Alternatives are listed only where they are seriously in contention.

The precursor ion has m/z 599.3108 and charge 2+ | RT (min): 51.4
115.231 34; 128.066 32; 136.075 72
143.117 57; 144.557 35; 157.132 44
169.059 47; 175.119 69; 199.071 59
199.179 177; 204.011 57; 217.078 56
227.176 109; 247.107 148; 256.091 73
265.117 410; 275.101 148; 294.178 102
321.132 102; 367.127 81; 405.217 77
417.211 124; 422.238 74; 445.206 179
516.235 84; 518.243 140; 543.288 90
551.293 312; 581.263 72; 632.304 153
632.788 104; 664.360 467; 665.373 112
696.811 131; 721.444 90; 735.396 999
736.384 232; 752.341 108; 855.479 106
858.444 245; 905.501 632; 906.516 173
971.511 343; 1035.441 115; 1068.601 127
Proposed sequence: EYGLAIEQFK, confident, 99%
Chemical formula: C56H84N12O17; Monoisotopic mass: 1196.6077 Da; Intensity explained: 44%; Protein: LD31235p (TORIP, Q9VW40); Protein positions: 200-209; Observed mass: 1196.607 Da
Marked peaks: 294.178: y2, 422.238: y3, 664.360: y5, 735.396: y6, 905.501: y8, 275.101: b2-H2O, 445.206: b4-H2O, 516.235: b5-H2O, 265.117: a2, 136.075: Imm-Y

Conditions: Organism of origin: Drosophila melanogaster. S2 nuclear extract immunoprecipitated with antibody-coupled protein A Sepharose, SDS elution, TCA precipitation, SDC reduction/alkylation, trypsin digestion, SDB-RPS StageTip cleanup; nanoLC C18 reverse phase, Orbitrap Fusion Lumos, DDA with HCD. Conditions of this sample: strain: S2 cells; material: nuclear extract; extract: immunoprecipitation eluate. Proteins were proteolysed with trypsin. Tandem mass spectra were obtained on Orbitrap Fusion Lumos.